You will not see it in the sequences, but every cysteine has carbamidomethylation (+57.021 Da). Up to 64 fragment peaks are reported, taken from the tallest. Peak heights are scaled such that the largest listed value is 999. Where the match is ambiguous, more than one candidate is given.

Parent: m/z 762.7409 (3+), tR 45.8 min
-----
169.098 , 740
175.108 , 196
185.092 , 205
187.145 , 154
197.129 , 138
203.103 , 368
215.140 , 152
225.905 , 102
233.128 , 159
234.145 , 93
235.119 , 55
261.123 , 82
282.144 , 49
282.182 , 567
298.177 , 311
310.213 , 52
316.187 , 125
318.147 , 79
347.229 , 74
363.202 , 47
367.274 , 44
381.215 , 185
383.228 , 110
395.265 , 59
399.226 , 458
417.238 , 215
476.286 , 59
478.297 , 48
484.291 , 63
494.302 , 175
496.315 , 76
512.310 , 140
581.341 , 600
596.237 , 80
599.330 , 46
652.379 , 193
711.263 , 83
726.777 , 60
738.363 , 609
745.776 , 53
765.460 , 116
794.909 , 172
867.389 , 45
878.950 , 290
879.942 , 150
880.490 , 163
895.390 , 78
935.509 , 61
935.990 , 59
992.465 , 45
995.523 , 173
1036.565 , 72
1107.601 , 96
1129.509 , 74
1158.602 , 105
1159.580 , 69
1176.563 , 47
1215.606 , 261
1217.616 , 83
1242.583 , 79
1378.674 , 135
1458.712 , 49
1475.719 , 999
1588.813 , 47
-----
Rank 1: TTITLPALPYGYDDLAPHISK - 99%
Calculated mass: 2285.1943 Da
Matched intensity: 81%
Bond coverage: 16 of 20
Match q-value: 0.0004
Order taken from the database: P6-A7, G11-Y12, S20-K21
Matched peaks: 169.098 internal-PA, 175.108 a2, 185.092 b2-H2O, 187.145 internal-TI-CO, 197.129 internal-TI-H2O, 203.103 b2, 215.140 internal-TI, 233.128 internal-PY-CO, 234.145 y2, 235.119 internal-PH, 261.123 internal-PY, 282.182 internal-LPA, 298.177 b3-H2O, 316.187 b3, 318.147 internal-PYG, 347.229 y3, 383.228 internal-TLPA, 395.265 internal-LPAL, 399.226 b4-H2O, 417.238 b4, 484.291 y4, 512.310 b5-H2O, 581.341 y5, 596.237 internal-PYGYD, 652.379 y6, 711.263 internal-PYGYDD, 738.363 y13++, 765.460 y7, 794.909 y14++, 878.950 y16++, 880.490 y8, 995.523 y9, 1215.606 y11, 1378.674 y12, 1458.712 y13-NH3, 1475.719 y13, 1588.813 y14

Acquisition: SDS lysis with sonication, acetone precipitation, solubilisation in urea, RapiGest or deoxycholate, reduction and alkylation, trypsin digestion, C18 desalting, PTMScan acetyl-lysine immunoaffinity enrichment, LC-MS/MS on a Q Exactive HF. Digest: trypsin. Fragmentation by HCD; spectra measured on Q Exactive HF.